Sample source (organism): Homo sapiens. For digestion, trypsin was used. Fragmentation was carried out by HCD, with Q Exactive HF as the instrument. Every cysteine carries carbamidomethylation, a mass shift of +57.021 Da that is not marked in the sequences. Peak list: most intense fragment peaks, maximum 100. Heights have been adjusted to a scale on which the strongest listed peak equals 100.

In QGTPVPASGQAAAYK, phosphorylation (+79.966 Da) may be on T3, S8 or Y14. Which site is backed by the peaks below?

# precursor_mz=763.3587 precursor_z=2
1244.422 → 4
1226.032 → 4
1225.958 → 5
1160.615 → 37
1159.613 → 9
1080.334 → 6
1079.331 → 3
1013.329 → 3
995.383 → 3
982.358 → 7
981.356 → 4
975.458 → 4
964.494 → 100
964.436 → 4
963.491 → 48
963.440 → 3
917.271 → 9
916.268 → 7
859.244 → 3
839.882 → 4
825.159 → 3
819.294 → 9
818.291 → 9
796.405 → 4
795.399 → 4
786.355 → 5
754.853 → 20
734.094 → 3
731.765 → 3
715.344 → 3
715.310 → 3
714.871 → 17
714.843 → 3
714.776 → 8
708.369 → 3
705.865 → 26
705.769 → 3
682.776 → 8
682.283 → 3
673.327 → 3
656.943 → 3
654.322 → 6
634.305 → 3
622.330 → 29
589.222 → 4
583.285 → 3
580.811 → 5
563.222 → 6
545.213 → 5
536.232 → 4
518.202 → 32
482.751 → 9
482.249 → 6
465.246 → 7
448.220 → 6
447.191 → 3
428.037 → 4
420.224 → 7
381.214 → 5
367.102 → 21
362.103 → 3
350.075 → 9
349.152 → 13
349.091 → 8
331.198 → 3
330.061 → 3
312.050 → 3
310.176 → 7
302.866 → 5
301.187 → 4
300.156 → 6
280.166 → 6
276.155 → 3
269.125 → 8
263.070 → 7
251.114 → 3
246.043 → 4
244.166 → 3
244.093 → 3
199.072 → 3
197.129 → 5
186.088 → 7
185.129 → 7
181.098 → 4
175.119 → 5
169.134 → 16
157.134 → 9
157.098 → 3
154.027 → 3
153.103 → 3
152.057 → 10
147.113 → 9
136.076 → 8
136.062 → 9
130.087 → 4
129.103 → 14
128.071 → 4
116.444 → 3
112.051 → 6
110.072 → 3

Checked against b3 at 367.102, y10 at 963.491 and y12 at 1159.613: T3 fits, no fit for S8. b3 at 367.102, y10 at 963.491 and y12 at 1159.613: consistent with T3, not with Y14. The location is T3: QGT(+79.97)PVPASGQAAAYK.

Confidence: confident
Identified fragments: 147.11 -> y1, 310.18 -> y2, 381.21 -> y3, 708.37 -> y7, 795.40 -> y8, 963.49 -> y10, 482.25 -> y10(2+), 1159.61 -> y12, 186.09 -> b2, 367.10 -> b3, 563.22 -> b5, 129.10 -> y1-18, 130.09 -> y1-17, 269.13 -> b3-98, 349.09 -> b3-18, 350.08 -> b3-17, 465.25 -> b5-98, 545.21 -> b5-18, 136.08 -> Y immonium